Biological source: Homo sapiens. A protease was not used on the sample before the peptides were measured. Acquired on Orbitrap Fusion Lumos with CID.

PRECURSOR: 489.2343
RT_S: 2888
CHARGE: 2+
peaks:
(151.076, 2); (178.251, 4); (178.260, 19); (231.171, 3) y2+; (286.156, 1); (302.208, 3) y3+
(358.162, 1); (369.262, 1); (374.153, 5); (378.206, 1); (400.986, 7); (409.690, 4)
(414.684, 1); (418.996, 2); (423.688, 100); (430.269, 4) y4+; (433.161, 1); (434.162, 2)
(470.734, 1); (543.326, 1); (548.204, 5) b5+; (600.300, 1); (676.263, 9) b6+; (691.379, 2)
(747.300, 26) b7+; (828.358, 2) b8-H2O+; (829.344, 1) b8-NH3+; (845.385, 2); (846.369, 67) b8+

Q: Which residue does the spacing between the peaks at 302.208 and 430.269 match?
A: The observed gap, 128.061, agrees with the residue mass of glutamine (Q), 128.059.

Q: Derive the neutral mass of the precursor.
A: The m/z less the proton mass (1.00728), all multiplied by 2, is 976.454 Da.

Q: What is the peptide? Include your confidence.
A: MESAEQAVL (very strong, 99%)

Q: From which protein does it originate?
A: Drebrin (DBN1, Q16643), residues 424 to 432.

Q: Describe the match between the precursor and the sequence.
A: The error is +0.5 ppm relative to the theoretical m/z of 489.2341.

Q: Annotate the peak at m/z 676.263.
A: Identity of m/z 676.263: b6+ - the first 6 residues (MESAEQ), charge 1+.